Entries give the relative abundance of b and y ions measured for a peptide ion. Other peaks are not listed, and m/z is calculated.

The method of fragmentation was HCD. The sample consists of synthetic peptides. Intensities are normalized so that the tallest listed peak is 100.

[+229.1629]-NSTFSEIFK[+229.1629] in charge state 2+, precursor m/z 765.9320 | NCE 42
(344.213,95) <b1>
(376.276,100) <y1>
(431.245,65) <b2>
(523.344,82) <y2>
(532.293,63) <b3>
(636.428,34) <y3>
(679.361,36) <b4>
(765.471,15) <y4>
(766.393,48) <b5>
(852.503,20) <y5>
(895.436,78) <b6>
(999.571,10) <y6>
(1008.520,19) <b7>
(1100.619,3) <y7>
(1155.588,6) <b8>
(1187.651,5) <y8>

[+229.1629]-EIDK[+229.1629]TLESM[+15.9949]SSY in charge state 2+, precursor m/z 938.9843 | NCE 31
(182.081,5) <y1>
(269.113,6) <y2>
(356.145,3) <y3>
(359.213,26) <b1>
(472.297,13) <b2>
(503.181,2) <y4>
(579.860,38) <b6(2+)>
(587.324,70) <b3>
(590.213,2) <y5>
(644.382,100) <b7(2+)>
(687.898,68) <b8(2+)>
(761.415,27) <b9(2+)>
(804.931,22) <b10(2+)>
(848.447,20) <b11(2+)>
(944.582,5) <b4>
(1045.629,6) <b5>
(1158.714,6) <b6>
(1287.756,12) <b7>
(1290.645,9) <y9>
(1374.788,4) <b8>
(1405.672,2) <y10>
(1518.756,2) <y11>

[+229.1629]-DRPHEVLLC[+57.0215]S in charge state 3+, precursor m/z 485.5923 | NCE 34
(106.050,10) <y1>
(266.081,11) <y2>
(345.197,3) <b1>
(368.209,2) <b4(2+)>
(432.730,20) <b5(2+)>
(482.264,50) <b6(2+)>
(501.298,1) <b2>
(538.806,100) <b7(2+)>
(595.348,38) <b8(2+)>
(675.364,2) <b9(2+)>
(963.521,1) <b6>
(1076.605,2) <b7>

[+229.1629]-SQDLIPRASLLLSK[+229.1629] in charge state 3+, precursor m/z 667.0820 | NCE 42
(317.202,15) <b1>
(376.276,25) <y1>
(445.261,11) <b2>
(463.308,44) <y2>
(520.309,7) <b7(2+)>
(555.827,1) <b8(2+)>
(558.869,1) <y8(2+)>
(560.288,100) <b3>
(576.392,34) <y3>
(607.395,17) <y9(2+)>
(655.885,7) <b10(2+)>
(663.937,4) <y10(2+)>
(673.372,52) <b4>
(689.476,19) <y4>
(712.427,6) <b11(2+)>
(720.479,37) <y11(2+)>
(768.969,5) <b12(2+)>
(777.993,3) <y12(2+)>
(786.456,48) <b5>
(802.560,4) <y5>
(812.485,3) <b13(2+)>
(842.022,4) <y13(2+)>
(883.509,1) <b6>
(889.592,7) <y6>
(960.629,7) <y7>
(1213.783,2) <y9>

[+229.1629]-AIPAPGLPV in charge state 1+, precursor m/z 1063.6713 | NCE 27
(215.139,12) <y2>
(301.207,15) <b1>
(414.291,100) <b2>
(482.297,40) <y5>
(511.344,5) <b3>
(553.334,1) <y6>
(582.381,78) <b4>
(650.387,52) <y7>
(679.434,1) <b5>
(736.456,9) <b6>
(763.471,8) <y8>
(849.540,71) <b7>
(946.592,1) <b8>

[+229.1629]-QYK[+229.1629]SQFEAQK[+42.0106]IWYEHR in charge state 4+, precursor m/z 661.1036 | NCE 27
(120.081,3) <imm(F)>
(156.593,2) <y2(2+)>
(175.119,12) <y1>
(302.646,6) <y4(2+)>
(312.178,18) <y2>
(358.229,2) <b1>
(395.685,27) <y5(2+)>
(439.779,6) <b3(2+)>
(441.220,18) <y3>
(452.227,13) <y6(2+)>
(483.295,6) <b4(2+)>
(537.280,10) <y7(2+)>
(547.324,20) <b5(2+)>
(580.322,77) <b10(3+)>
(601.309,4) <y8(2+)>
(604.284,48) <y4>
(618.017,2) <b11(3+)>
(620.858,17) <b6(2+)>
(636.828,5) <y9(2+)>
(680.044,20) <b12(3+)>
(685.379,43) <b7(2+)>
(720.898,33) <b8(2+)>
(784.927,51) <b9(2+)>
(790.363,100) <y5>
(869.980,61) <b10(2+)>
(903.447,33) <y6>
(926.522,25) <b11(2+)>
(965.582,2) <b4>
(1073.553,8) <y7>
(1272.648,2) <y9>

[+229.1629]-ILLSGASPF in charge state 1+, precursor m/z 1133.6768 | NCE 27
(263.139,5) <y2>
(343.254,12) <b1>
(350.171,1) <y3>
(456.338,17) <b2>
(565.262,1) <y6>
(569.422,30) <b3>
(656.454,19) <b4>
(678.346,2) <y7>
(713.476,12) <b5>
(784.513,46) <b6>
(791.430,4) <y8>
(871.545,100) <b7>

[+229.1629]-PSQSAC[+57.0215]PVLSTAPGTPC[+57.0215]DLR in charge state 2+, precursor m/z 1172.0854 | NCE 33
(175.119,15) <y1>
(288.203,100) <y2>
(403.230,3) <y3>
(414.255,12) <b2>
(542.314,19) <b3>
(629.346,16) <b4>
(660.313,18) <y5>
(700.383,18) <b5>
(761.361,2) <y6>
(818.383,3) <y7>
(860.413,37) <b6>
(915.435,30) <y8>
(957.466,2) <b7>
(986.472,7) <y9>
(1056.535,11) <b8>
(1087.520,6) <y10>
(1169.619,10) <b9>
(1174.552,9) <y11>
(1256.651,5) <b10>
(1287.636,6) <y12>
(1357.698,4) <b11>
(1428.735,9) <b12>
(1483.757,11) <y14>
(1643.788,3) <y15>

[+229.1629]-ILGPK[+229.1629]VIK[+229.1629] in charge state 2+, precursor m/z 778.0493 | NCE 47
(343.254,100) <b1>
(376.276,60) <y1>
(456.338,36) <b2>
(484.339,11) <b5(2+)>
(489.360,28) <y2>
(513.360,28) <b3>
(521.873,4) <y5(2+)>
(550.384,4) <y6(2+)>
(588.428,15) <y3>
(606.926,7) <y7(2+)>
(967.670,12) <b5>
(1042.739,8) <y5>
(1066.739,4) <b6>
(1099.760,7) <y6>
(1212.844,4) <y7>

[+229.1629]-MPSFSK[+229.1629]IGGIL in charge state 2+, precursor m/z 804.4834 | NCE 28
(361.211,100) <b1>
(458.263,1) <b2>
(472.313,1) <y5>
(545.295,2) <b3>
(568.831,9) <b6(2+)>
(624.382,26) <y10(2+)>
(625.373,26) <b7(2+)>
(653.883,10) <b8(2+)>
(682.394,14) <b9(2+)>
(692.364,3) <b4>
(738.936,71) <b10(2+)>
(779.396,2) <b5>
(829.571,3) <y6>
(1150.703,1) <y9>
(1247.756,39) <y10>

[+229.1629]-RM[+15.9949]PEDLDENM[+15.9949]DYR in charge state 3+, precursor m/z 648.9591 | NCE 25
(175.119,3) <y1>
(267.157,5) <b2(2+)>
(338.182,97) <y2>
(380.205,3) <b4(2+)>
(437.718,32) <b5(2+)>
(494.260,2) <b6(2+)>
(551.774,18) <b7(2+)>
(616.295,5) <b8(2+)>
(673.316,2) <b9(2+)>
(714.288,3) <y5>
(746.834,1) <b10(2+)>
(804.348,100) <b11(2+)>
(843.330,9) <y6>
(874.429,1) <b5>
(885.879,2) <b12(2+)>
(958.357,3) <y7>
(1071.441,15) <y8>
(1186.468,2) <y9>